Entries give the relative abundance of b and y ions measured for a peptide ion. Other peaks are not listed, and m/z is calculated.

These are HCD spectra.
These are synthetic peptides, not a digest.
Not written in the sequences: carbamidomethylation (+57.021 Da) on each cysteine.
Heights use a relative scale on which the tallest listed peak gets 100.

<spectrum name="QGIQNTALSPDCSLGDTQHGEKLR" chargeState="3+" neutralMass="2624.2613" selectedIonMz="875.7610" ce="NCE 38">
<mass>175.119 186.087 288.203 299.171 416.298 602.362 739.421 750.865 856.905 867.480 900.421 968.527 1083.554 1140.576 1253.660 1340.692 1712.802</mass>
<y>60 70 19 68 38 72 62 33 60 23 37 93 26 100 40 47 25</y>
<annotation>"y1" "b2" "y2" "b3" "y3" "y5" "y6" "y13++" "y15++" "y7" "y16++" "y8" "y9" "y10" "y11" "y12" "y15"</annotation>
</spectrum>

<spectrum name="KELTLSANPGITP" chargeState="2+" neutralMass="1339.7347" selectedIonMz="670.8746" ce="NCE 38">
<mass>116.071 217.118 258.145 371.229 429.240 472.277 477.766 484.277 506.277 585.361 672.393 743.430 857.473 869.473 1011.547 1124.631 1225.679</mass>
<y>100 85 6 9 3 6 1 5 2 11 6 13 35 1 24 5 1</y>
<annotation>"y1" "y2" "b2" "b3" "b8++" "b4" "b9++" "y5" "b10++" "b5" "b6" "b7" "b8" "y9" "b10" "b11" "b12"</annotation>
</spectrum>

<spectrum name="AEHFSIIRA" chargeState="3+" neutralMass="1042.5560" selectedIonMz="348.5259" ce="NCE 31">
<mass>246.156 338.146 359.240 422.245 472.324 485.214 559.356 572.246 706.425</mass>
<y>19 39 100 7 20 7 40 8 51</y>
<annotation>"y2" "b3" "y3" "y7++" "y4" "b4" "y5" "b5" "y6"</annotation>
</spectrum>

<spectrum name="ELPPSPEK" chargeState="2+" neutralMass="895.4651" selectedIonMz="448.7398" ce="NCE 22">
<mass>147.113 243.134 279.150 327.676 340.187 373.208 384.219 437.239 460.240 557.293 654.346</mass>
<y>1 10 1 100 1 2 1 1 2 13 37</y>
<annotation>"y1" "b2" "y5++" "y6++" "b3" "y3" "y7++" "b4" "y4" "y5" "y6"</annotation>
</spectrum>

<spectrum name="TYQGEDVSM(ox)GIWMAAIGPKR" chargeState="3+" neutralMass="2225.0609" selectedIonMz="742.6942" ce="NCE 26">
<mass>175.119 265.118 393.177 457.288 570.372 673.857 717.373 766.907 824.421 888.942 917.453 981.482</mass>
<y>10 35 10 19 5 16 43 13 27 10 100 81</y>
<annotation>"y1" "b2" "b3" "y4" "y5" "y12++" "y13++" "y14++" "y15++" "y16++" "y17++" "y18++"</annotation>
</spectrum>